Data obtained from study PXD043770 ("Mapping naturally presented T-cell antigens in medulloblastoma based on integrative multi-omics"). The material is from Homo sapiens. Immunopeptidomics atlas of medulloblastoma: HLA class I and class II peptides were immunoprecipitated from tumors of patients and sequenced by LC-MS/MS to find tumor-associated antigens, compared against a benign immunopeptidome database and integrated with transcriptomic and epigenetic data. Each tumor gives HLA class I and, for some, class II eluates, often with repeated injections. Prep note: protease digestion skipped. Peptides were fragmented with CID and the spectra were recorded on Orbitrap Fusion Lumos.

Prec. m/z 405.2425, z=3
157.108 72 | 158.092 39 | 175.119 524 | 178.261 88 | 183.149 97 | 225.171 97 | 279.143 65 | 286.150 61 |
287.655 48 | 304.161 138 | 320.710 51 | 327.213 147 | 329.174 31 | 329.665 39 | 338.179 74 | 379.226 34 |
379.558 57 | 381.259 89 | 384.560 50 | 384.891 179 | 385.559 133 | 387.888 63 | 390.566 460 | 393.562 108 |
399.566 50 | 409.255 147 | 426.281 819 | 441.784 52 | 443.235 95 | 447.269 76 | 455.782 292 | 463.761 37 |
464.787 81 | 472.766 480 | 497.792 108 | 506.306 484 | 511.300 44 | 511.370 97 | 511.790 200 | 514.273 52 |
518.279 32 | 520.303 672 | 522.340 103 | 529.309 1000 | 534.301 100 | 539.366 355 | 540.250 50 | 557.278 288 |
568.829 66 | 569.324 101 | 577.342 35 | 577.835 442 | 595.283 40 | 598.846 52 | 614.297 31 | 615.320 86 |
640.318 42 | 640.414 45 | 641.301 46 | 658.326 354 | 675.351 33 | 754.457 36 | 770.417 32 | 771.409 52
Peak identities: 175.119 y1 | 304.161 y2 | 287.655 y4²⁺ | 675.351 y5 | 338.179 y5²⁺ | 472.766 y8²⁺ | 529.309 y9²⁺ | 327.213 b3 | 426.281 b4 | 539.366 b5 | 640.414 b6 | 320.710 b6²⁺ | 754.457 b7 | 455.782 b8²⁺ | 520.303 b9²⁺ | 157.108 y1-H2O | 158.092 y1-NH3 | 286.150 y2-H2O | 443.235 y3-NH3 | 557.278 y4-NH3 | 279.143 y4-NH3²⁺ | 658.326 y5-NH3 | 329.174 y5-H2O²⁺ | 329.665 y5-NH3²⁺ | 771.409 y6-NH3 | 463.761 y8-H2O²⁺ | 409.255 b4-NH3 | 522.340 b5-NH3 | 447.269 b8-NH3²⁺ | 511.300 b9-H2O²⁺ | 511.790 b9-NH3²⁺ | 511.370 a5 | 399.566 precursor-NH3³⁺
Interpretation: RIGVITNRER
Posterior probability: 99%
Modified residues: none
Precursor error: +0.5 ppm
Backbone bonds with an ion: 9 of 9
Protein: Small ribosomal subunit protein eS4, X isoform (RPS4X, P62701)
Organism: Homo sapiens
Order taken from the database: none